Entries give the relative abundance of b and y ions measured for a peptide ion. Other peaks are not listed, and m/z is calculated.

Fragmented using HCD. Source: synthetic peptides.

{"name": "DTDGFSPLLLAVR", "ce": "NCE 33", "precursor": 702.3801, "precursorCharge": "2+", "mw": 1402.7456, "peaks": {"175.119": [14, "y(1)"], "217.082": [19, "b(2)"], "274.187": [6, "y(2)"], "332.109": [6, "b(3)"], "345.224": [21, "y(3)"], "389.130": [21, "b(4)"], "391.268": [8, "y(7)^2"], "434.784": [2, "y(8)^2"], "458.309": [18, "y(4)"], "536.199": [7, "b(5)"], "571.393": [12, "y(5)"], "623.231": [5, "b(6)"], "684.477": [6, "y(6)"], "781.529": [100, "y(7)"], "868.561": [94, "y(8)"], "1015.630": [16, "y(9)"], "1072.651": [20, "y(10)"], "1187.678": [16, "y(11)"]}}

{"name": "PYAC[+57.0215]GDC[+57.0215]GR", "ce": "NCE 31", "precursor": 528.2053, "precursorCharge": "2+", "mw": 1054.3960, "peaks": {"175.119": [3, "y(1)"], "261.123": [31, "b(2)"], "332.160": [12, "b(3)"], "362.629": [6, "y(6)^2"], "392.171": [20, "y(3)"], "479.679": [3, "y(8)^2"], "492.191": [2, "b(4)"], "507.198": [3, "y(4)"], "564.219": [20, "y(5)"], "664.240": [2, "b(6)"], "724.250": [37, "y(6)"], "795.287": [100, "y(7)"], "958.351": [47, "y(8)"]}}

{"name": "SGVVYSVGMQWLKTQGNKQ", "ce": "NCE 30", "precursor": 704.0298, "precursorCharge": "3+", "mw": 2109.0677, "peaks": {"145.061": [5, "b(2)"], "147.076": [17, "y(1)"], "244.129": [100, "b(3)"], "275.171": [8, "y(2)"], "343.198": [20, "b(4)"], "389.214": [2, "y(3)"], "402.222": [2, "y(7)^2"], "446.236": [7, "y(4)"], "506.261": [5, "b(5)"], "551.804": [2, "y(9)^2"], "574.294": [4, "y(5)"], "593.293": [2, "b(6)"], "615.833": [4, "y(10)^2"], "675.342": [12, "y(6)"], "681.353": [6, "y(11)^2"], "692.361": [3, "b(7)"], "709.864": [29, "y(12)^2"], "759.398": [18, "y(13)^2"], "802.914": [40, "y(14)^2"], "861.438": [2, "b(16)^2"], "884.446": [64, "y(15)^2"], "916.521": [8, "y(8)"], "933.980": [31, "y(16)^2"], "982.507": [2, "b(18)^2"], "983.514": [2, "y(17)^2"], "1012.025": [1, "y(18)^2"], "1102.600": [8, "y(9)"], "1230.659": [4, "y(10)"], "1418.721": [4, "y(12)"]}}

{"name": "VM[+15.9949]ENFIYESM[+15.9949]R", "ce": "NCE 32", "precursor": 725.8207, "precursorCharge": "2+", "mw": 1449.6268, "peaks": {"175.119": [9, "y(1)"], "247.111": [62, "b(2)"], "322.154": [4, "y(2)"], "376.154": [18, "b(3)"], "409.186": [29, "y(3)"], "490.197": [13, "b(4)"], "538.229": [35, "y(4)"], "676.286": [3, "y(10)^2"], "701.292": [100, "y(5)"], "814.376": [55, "y(6)"], "961.445": [30, "y(7)"], "1075.488": [27, "y(8)"], "1204.530": [48, "y(9)"], "1351.566": [2, "y(10)"]}}

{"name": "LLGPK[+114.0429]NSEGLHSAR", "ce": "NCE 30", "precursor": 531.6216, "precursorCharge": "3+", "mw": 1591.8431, "peaks": {"175.119": [4, "y(1)"], "227.175": [16, "b(2)"], "235.627": [9, "y(4)^2"], "246.156": [3, "y(2)"], "284.197": [4, "b(3)"], "292.169": [2, "y(5)^2"], "320.680": [8, "y(6)^2"], "333.188": [16, "y(3)"], "385.201": [2, "y(7)^2"], "428.717": [3, "y(8)^2"], "470.247": [18, "y(4)"], "485.739": [7, "y(9)^2"], "583.331": [2, "y(5)"], "606.808": [9, "y(10)^2"], "640.353": [13, "y(6)"], "655.334": [33, "y(11)^2"], "683.845": [100, "y(12)^2"], "740.387": [11, "y(13)^2"], "769.395": [6, "y(7)"], "856.427": [7, "y(8)"], "970.470": [15, "y(9)"], "1212.608": [1, "y(10)"]}}

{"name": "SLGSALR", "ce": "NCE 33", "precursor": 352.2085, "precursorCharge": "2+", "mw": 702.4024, "peaks": {"175.119": [28, "y(1)"], "201.123": [8, "b(2)"], "258.145": [1, "b(3)"], "288.203": [3, "y(2)"], "359.240": [4, "y(3)"], "446.272": [8, "y(4)"], "503.294": [100, "y(5)"], "616.378": [2, "y(6)"]}}

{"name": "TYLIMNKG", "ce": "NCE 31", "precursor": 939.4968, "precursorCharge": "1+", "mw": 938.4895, "peaks": {"204.134": [12, "y(2)"], "265.118": [70, "b(2)"], "318.177": [20, "y(3)"], "378.202": [100, "b(3)"], "449.218": [24, "y(4)"], "491.286": [25, "b(4)"], "562.302": [8, "y(5)"], "622.327": [5, "b(5)"], "675.386": [5, "y(6)"]}}

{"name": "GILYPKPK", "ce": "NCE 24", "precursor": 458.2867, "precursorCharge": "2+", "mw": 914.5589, "peaks": {"147.113": [8, "y(1)"], "171.113": [34, "b(2)"], "244.166": [18, "y(2)"], "284.197": [46, "b(3)"], "316.692": [3, "y(5)^2"], "372.261": [4, "y(3)"], "373.234": [23, "y(6)^2"], "447.260": [5, "b(4)"], "469.313": [100, "y(4)"], "632.377": [58, "y(5)"], "745.461": [73, "y(6)"]}}